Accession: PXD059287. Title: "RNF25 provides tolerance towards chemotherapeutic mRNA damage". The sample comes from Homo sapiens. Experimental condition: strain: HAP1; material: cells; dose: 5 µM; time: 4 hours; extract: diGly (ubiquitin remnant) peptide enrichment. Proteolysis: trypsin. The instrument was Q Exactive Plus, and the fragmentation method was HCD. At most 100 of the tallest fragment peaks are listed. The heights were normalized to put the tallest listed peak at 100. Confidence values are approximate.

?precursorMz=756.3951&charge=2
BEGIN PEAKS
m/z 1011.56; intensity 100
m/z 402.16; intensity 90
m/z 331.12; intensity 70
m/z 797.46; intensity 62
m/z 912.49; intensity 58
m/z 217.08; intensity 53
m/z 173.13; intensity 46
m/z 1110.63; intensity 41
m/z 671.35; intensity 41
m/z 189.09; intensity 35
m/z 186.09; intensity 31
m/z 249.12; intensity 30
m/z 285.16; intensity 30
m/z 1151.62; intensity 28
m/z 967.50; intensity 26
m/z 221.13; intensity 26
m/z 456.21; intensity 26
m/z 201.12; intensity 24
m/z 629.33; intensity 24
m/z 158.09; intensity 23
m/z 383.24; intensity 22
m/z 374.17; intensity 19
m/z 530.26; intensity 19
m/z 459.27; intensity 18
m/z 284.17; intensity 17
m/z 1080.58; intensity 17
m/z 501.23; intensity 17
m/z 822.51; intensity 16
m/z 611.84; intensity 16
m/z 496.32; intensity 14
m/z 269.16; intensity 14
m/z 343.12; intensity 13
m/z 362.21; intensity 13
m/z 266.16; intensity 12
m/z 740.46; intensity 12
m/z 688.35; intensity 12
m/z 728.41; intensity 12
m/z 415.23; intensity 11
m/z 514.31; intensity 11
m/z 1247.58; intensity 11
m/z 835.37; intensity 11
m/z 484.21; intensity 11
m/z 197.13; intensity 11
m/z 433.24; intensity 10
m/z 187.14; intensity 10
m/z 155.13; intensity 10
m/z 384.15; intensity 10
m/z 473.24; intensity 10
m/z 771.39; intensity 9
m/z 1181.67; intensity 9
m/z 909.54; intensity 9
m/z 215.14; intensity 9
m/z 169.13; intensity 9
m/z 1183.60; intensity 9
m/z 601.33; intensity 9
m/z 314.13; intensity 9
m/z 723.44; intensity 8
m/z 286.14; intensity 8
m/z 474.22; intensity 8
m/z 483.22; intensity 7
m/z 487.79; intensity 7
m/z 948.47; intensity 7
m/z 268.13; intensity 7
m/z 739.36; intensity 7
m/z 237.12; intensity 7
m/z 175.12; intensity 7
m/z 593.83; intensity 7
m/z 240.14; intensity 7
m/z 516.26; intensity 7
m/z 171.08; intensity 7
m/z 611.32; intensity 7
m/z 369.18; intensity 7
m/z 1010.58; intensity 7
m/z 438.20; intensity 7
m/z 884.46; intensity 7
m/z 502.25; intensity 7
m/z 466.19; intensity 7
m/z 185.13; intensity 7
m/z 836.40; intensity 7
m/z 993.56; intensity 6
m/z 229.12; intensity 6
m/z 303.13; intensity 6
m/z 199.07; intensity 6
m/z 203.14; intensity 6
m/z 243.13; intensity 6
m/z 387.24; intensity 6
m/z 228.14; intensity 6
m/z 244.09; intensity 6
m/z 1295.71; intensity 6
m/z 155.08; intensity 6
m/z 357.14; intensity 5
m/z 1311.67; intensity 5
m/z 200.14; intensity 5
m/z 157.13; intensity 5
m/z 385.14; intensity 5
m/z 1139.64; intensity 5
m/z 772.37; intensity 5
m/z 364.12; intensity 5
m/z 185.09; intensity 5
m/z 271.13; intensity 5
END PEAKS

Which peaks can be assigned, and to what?
155.13 [y1], 284.17 [y2], 383.24 [y3], 496.32 [y4], 797.46 [y7], 912.49 [y8], 1011.56 [y9], 1110.63 [y10], 1181.67 [y11], 1295.71 [y12], 217.08 [b2], 331.12 [b3], 402.16 [b4], 501.23 [b5], 266.16 [y2-H2O], 199.07 [b2-H2O], 384.15 [b4-H2O], 385.14 [b4-NH3], 483.22 [b5-H2O], 484.21 [b5-NH3], 189.09 [a2], 303.13 [a3], 374.17 [a4], 473.24 [a5], 155.08 [int(GP)], 158.09 [int(NA-CO)], 186.09 [int(NA)], 201.12 [int(VE-CO)], 229.12 [int(VE)], 244.09 [int(EN)], 285.16 [int(NAV)], 369.18 [int(VDGP)], 415.23 [int(GPFL)]

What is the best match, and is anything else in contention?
{"SENAVVDGPFLVEK[+8.0142]": "99%"}

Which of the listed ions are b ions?
b2, b3, b4 and b5.

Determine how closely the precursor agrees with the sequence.
The expected m/z is 756.3952, making the error -0.1 ppm.

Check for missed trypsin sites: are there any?
Zero missed sites.